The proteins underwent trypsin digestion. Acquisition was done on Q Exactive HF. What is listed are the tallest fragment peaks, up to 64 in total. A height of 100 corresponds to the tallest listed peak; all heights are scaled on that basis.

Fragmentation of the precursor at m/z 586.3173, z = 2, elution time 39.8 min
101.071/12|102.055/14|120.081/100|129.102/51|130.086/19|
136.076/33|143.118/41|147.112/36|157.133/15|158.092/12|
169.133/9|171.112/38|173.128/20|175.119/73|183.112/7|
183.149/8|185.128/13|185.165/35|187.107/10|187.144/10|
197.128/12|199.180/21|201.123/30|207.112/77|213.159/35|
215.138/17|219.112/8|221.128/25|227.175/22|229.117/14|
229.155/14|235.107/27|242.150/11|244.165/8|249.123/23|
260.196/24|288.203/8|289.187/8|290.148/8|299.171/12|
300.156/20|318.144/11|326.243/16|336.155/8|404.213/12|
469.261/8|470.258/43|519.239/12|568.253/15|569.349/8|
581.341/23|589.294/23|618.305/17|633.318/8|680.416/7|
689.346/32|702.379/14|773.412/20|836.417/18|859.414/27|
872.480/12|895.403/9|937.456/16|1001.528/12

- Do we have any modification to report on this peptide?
  No.

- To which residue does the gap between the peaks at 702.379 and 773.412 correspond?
  They sit 71.033 apart, and that matches alanine (A) (residue mass 71.037).

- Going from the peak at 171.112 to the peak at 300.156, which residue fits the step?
  The observed gap, 129.044, agrees with the residue mass of glutamate (E), 129.043.

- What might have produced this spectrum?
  {"AVEVALGELDR": "99%"}

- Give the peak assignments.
  175.12	y1
470.26	b5
143.12	a2
171.11	b2
589.29	y5
300.16	b3
773.41	y7
102.06	E immonium
702.38	y6
158.09	y1-NH3
872.48	y8
1001.53	y9
242.15	int(ALG)
290.15	y2